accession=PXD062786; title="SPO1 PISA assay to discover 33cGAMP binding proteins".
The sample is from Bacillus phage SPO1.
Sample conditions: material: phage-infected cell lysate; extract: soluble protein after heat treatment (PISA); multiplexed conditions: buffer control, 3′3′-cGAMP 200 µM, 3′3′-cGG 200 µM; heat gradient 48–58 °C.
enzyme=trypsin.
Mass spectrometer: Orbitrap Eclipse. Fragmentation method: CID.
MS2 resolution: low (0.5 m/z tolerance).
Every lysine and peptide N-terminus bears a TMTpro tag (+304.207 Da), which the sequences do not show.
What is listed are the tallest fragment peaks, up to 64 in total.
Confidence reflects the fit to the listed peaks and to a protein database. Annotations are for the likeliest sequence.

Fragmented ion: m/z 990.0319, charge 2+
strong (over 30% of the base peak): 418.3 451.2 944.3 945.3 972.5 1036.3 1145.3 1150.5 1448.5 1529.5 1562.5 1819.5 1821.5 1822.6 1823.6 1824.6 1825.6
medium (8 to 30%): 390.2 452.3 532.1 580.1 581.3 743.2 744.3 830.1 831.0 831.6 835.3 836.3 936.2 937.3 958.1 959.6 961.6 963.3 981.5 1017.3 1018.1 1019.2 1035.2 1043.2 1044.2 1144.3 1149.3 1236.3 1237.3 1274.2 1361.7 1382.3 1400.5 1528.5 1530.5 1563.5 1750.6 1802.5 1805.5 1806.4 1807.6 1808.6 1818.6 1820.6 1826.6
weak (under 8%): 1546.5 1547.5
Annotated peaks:
390.2	a1
418.3	b1
451.2	y1
452.3	y1 13C
532.1	b2
580.1	y2
743.2	y3
830.1	y4
831.0	y4 13C
835.3	b5
836.3	b5 13C
936.2	b6
944.3	y5
1017.3	b7-H2O
1018.1	b7-H2O 13C
1035.2	b7
1043.2	y6
1144.3	y7
1149.3	b8
1236.3	b9
1382.3	b10-NH3
1528.5	b11
Peptide matches:
* LNSSETVNSYEK [very high]
Formula: C73[13C]14H141N17[15N]4O30; Calculated monoisotopic mass: 1978.0504 Da; Explained intensity: 28%; Bonds covered: 9 of 11; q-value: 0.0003; Observed mass: 1978.049 Da